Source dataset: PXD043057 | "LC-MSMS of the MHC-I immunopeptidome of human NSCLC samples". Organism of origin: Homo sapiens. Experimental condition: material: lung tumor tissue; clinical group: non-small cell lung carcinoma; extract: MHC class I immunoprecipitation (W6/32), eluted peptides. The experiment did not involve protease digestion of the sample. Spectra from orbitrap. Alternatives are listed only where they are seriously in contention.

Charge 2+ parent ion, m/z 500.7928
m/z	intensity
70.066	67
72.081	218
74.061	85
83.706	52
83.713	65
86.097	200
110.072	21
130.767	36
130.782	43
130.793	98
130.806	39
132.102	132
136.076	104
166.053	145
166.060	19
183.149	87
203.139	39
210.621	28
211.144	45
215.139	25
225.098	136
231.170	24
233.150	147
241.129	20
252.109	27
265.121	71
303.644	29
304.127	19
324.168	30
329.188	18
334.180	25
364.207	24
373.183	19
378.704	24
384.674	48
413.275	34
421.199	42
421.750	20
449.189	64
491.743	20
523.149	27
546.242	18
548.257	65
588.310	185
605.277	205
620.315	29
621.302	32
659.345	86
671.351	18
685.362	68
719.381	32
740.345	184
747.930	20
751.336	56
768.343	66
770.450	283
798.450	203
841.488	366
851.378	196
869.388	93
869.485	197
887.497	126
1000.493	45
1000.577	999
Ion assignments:
y1	132.102
y2	203.139
y4	413.275
b3	373.183
b5	588.310
b6	685.362
b7	798.450
b8	869.485
b2-NH3	241.129
b6-H2O++	334.180
a1	74.061
a7	770.450
a8	841.488
prec	1000.577
P immonium	70.066
L/I immonium	86.097
Peptide matches: {"TRDSKPIAL": "95%"}
Formula: C43H77N13O14
Calculated mass: 999.5713 Da
Bonds covered: 5 of 8
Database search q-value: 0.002
Organism: Homo sapiens
Precursor neutral mass: 999.571 Da
Order not fixed by the main ion series: T1-D3, S4-K5
Probably mixed in: SHSHVGYTL/2 at m/z 500.75, with b2 225.098, y2 233.150, b4 449.189, b5 548.257, b6 605.277, b7 768.343, b8 869.388